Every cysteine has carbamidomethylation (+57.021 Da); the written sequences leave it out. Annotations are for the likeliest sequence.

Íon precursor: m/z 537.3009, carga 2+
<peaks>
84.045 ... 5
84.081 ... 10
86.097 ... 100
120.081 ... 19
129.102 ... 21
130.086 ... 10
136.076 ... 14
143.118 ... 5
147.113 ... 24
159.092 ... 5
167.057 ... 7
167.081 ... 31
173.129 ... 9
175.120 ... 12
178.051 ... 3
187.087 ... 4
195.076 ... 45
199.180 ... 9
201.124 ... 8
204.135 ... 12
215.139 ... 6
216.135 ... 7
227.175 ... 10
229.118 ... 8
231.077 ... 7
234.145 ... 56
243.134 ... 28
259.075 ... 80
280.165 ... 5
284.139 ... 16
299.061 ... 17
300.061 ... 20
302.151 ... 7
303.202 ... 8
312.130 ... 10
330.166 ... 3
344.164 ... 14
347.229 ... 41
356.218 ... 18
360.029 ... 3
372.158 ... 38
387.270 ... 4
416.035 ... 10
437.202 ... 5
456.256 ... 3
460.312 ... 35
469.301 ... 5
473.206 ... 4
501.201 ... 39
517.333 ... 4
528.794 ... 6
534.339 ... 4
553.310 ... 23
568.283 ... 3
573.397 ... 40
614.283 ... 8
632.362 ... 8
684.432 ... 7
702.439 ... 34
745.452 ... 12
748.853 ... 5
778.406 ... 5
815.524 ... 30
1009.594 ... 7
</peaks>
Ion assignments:
mz,ion
86.10,immonium L/I
259.08,b2
234.15,y2
195.08,b2-CH4SO
347.23,y3
573.40,y5
501.20,b4
372.16,b3
460.31,y4
702.44,y6
815.52,y7
243.13,int(LE)
147.11,y1
129.10,y1-H2O
356.22,int(LEL)
344.16,a3
227.18,int(LL)
84.08,immonium K-NH3
130.09,y1-NH3
173.13,int(LS-CO)
199.18,int(LL-CO)
201.12,int(LS)
614.28,b5
216.14,y2-H2O
231.08,a2
684.43,y6-H2O
215.14,int(LE-CO)
469.30,int(LELL)
437.20,b4-CH4SO
84.05,a1
473.21,a4
Sequences that fit:
1) [-17.0265]-QM[+15.9949]LELLLSK, 0.99
Calculated mass: 1072.5838 Da | Bonds covered: 7 of 8 | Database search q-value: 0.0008 | Neutral mass: 1072.587 Da

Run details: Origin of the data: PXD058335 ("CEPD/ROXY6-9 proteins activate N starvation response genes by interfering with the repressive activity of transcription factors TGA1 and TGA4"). Sample source (organism): Arabidopsis thaliana. Sample conditions: strain: Col-0; material: root; treatment: biotin 150 µM, 1 h; extract: streptavidin pull-down of biotinylated proteins. Enzyme used for proteolysis: trypsin. Instrument of acquisition: Q Exactive HF. Peaks come from MaxQuant's processed lists, in which most multiply charged fragments are given as 1+.